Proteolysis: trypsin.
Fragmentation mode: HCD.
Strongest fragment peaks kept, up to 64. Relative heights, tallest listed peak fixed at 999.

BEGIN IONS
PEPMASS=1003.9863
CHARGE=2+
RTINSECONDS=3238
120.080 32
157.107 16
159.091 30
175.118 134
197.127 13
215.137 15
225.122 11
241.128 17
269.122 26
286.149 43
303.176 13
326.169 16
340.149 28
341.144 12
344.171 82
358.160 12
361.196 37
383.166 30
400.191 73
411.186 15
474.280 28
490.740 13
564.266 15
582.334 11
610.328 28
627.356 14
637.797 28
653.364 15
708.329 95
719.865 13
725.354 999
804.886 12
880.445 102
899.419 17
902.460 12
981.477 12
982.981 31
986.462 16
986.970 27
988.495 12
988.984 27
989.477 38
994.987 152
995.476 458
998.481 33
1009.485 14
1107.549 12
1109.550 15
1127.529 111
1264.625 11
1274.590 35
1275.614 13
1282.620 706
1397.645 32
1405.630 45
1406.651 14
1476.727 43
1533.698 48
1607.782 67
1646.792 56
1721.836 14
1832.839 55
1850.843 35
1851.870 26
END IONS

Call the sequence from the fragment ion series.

For precursor m/z 1003.9863 and charge 2+: neutral mass 2005.958 Da.

y series, C-terminal residue first, counted from water plus a proton (19.018):
y1 175.118: +156.100 = R
y2 361.196: +186.078 = W
y3 474.280: +113.084 = L/I
y(n) 880.445: +406.165 = a gap, left open
y(n) 1009.485: +129.040 = E
y(n) 1282.620: +273.135 = a gap, left open
y(n) 1397.645: +115.025 = D
y(n) 1607.782: +210.137 = perhaps L/I + P (order unknown)
y(n) 1721.836: +114.054 = N
MH+ - last y ion: 285.13 = perhaps E + R, or V + W (order unknown)

The b series goes from the N-terminus, and its starting value is a proton (1.007):
b2 286.149: +285.142 = perhaps E + R, or V + W (order unknown)
b3 400.191: +114.042 = N
b5 610.328: +210.137 = perhaps L/I + P (order unknown)
b6 725.354: +115.026 = D
b8 899.419: +174.065 = perhaps S + S
b9 998.481: +99.062 = V
b10 1127.529: +129.048 = E
b11 1274.590: +147.061 = F
b12 1405.630: +131.040 = M
b13 1533.698: +128.068 = Q
b14 1646.792: +113.094 = L/I
Step from the last b ion to MH+ less water: 342.16 = perhaps R + W (order unknown)

That gives [285.142 Da]N[210.137 Da]D[174.065 Da]VEFMQLWR; these steps do not settle the rest. Leu and Ile weigh the same, so both are written L.

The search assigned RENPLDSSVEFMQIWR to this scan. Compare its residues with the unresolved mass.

RE accounts for the 285.142 gap (calc. 285.144).
PL accounts for the 210.137 gap (calc. 210.137).
SS accounts for the 174.065 gap (calc. 174.064).
Total: 2005.968 Da calculated, 2005.958 Da from the precursor.

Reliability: near certain, 99%
Marked peaks:
Imm-F	120.080
y1-H2O	157.107
Imm-W	159.091
y1	175.118
b2-NH3	269.122
b2	286.149
PLD internal	326.169
ENP internal	341.144
y2-NH3	344.171
y2	361.196
b3-NH3	383.166
b3	400.191
y3	474.280
b9-H2O++	490.740
b10++	564.266
a5	582.334
b5	610.328
b11++	637.797
b6-NH3	708.329
b6	725.354
y6	880.445
b8	899.419
p-H2O++	994.987
p-NH3++	995.476
b9	998.481
y7	1009.485
b10	1127.529
b11	1274.590
y10	1282.620
y11	1397.645
b12	1405.630
b13	1533.698
y13	1607.782
b14	1646.792
y14	1721.836
b15	1832.839
y15	1850.843